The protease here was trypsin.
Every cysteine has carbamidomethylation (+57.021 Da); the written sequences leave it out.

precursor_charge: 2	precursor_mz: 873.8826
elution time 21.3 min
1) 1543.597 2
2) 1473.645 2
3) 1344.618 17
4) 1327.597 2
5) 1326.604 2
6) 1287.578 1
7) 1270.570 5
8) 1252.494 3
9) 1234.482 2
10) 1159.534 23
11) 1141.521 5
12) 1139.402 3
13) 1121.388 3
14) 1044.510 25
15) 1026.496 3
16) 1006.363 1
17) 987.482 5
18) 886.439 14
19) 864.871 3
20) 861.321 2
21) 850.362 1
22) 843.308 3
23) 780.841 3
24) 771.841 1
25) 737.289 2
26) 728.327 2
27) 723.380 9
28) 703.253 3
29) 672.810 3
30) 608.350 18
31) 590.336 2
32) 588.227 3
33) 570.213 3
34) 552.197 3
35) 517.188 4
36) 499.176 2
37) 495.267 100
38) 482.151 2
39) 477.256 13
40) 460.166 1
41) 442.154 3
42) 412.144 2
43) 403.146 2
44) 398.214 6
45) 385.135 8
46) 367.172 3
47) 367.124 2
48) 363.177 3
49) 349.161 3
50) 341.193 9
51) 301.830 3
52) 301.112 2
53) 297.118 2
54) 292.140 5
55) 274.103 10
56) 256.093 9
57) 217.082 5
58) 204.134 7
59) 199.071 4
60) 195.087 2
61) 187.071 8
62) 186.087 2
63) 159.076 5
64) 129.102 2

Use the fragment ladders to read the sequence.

The precursor's neutral mass is 1745.751 Da, given m/z 873.8826 and charge 2+.

Reading the y ions from the C-terminus, with water plus a proton (19.018) as the start:
y2 204.134: +185.116 = possibly G + K (order not shown)
y3 341.193: +137.059 = H
y4 398.214: +57.021 = G
y5 495.267: +97.053 = P
y6 608.350: +113.083 = L/I
y7 723.380: +115.030 = D
y8 886.439: +163.059 = Y
y9 987.482: +101.043 = T
y10 1044.510: +57.028 = G
y11 1159.534: +115.024 = D
y13 1344.618: +185.084 = possibly A + N, or G + Q (order not shown)
y14 1473.645: +129.027 = E
Step from the final y ion to the whole peptide (MH+): 273.11 = possibly C(+57.02) + L/I, or S + W (order not shown)

b series, read from the N-terminus, starting from a proton (1.007):
b? 187.071: +186.064 = possibly W, or A + D, or E + G (order not shown)
b? 274.103: +87.032 = S
b? 403.146: +129.043 = E
b? 460.166: +57.020 = G
b? 588.227: +128.061 = Q
b? 703.253: +115.026 = D
b? 861.321: +158.068 = possibly A + S, or G + T (order not shown)
b? 1139.402: +278.081 = possibly D + Y, or M + M(+15.99) (order not shown)
b? 1252.494: +113.092 = L/I

What the steps support is [gap 186.064]SEGQDGTYDLPGH[gap 185.116]; they leave the rest open. L = Leu or Ile.

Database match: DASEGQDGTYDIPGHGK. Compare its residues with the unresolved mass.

DA accounts for the 186.064 gap (calc. 186.064).
GK accounts for the 185.116 gap (calc. 185.116).
Calculated mass 1745.749 Da; observed 1745.751 Da.

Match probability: 99%
Peak identities: 495.27 y5 | 1044.51 y10 | 1159.53 y11 | 608.35 y6 | 1344.62 y13 | 886.44 y8 | 274.10 b3 | 341.19 y3 | 723.38 y7 | 256.09 b3-H2O | 385.14 b4-H2O | 187.07 b2 | 204.13 y2 | 398.21 y4 | 987.48 y9 | 1141.52 y11-H2O | 1270.57 y12-NH3 | 217.08 internal-SE | 159.08 a2 | 292.14 internal-PGH | 199.07 internal-SE-H2O | 1252.49 b12 | 843.31 b9-H2O | 1139.40 b11 | 780.84 y15^2+ | 349.16 internal-PGHG | 1026.50 y10-H2O | 570.21 b6-H2O | 442.15 b5-H2O | 672.81 y13^2+ | 864.87 p-H2O^2+ | 703.25 b7 | 588.23 b6 | 403.15 b4 | 301.11 internal-GQD | 195.09 internal-GH | 1327.60 y13-NH3 | 186.09 internal-GQ | 1234.48 b12-H2O | 861.32 b9 | 728.33 y14-H2O^2+ | 1326.60 y13-H2O | 129.10 y1-H2O | 1473.65 y14 | 771.84 y15-H2O^2+ | 460.17 b5 | 1006.36 b10-H2O